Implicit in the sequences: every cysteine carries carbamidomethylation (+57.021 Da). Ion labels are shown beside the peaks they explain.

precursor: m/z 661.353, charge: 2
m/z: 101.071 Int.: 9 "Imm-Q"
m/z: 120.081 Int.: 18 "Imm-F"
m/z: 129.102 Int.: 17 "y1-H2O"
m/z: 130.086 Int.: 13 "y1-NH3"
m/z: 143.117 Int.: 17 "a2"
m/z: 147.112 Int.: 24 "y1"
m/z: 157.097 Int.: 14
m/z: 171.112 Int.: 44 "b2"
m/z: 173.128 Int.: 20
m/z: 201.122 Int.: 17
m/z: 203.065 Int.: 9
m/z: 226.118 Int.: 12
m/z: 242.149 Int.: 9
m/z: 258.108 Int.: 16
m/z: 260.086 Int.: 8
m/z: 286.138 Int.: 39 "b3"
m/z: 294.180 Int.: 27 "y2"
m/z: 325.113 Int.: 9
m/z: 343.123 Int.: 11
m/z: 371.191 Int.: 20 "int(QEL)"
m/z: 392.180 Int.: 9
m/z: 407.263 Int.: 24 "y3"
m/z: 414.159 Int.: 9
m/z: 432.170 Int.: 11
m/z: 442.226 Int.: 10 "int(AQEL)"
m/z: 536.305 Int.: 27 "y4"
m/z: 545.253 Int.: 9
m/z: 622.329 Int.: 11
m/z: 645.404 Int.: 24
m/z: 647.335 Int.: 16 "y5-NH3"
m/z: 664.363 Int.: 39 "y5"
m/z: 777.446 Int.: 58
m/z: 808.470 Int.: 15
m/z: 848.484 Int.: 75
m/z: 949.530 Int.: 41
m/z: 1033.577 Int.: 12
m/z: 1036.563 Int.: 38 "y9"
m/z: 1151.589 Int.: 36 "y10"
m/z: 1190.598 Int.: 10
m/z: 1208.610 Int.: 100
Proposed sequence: GLN[+0.9840]LSTAQELFK
Estimated confidence: 0.98
Alternatives: none
Chemical formula: C59H96N14O20
Monoisotopic mass: 1320.6925 Da
Share of listed intensity explained: 45%
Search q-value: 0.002
Observed mass: 1320.691 Da
Stretches of unproven order: G1-L2, L4-A7

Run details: Organism: Actinia fragacea. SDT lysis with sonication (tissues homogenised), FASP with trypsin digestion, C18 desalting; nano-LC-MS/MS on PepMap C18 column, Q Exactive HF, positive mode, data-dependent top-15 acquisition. Sample conditions: extract: SDT buffer protein extract, trypsin digest. The protease used was trypsin. Measured on Q Exactive HF (HCD).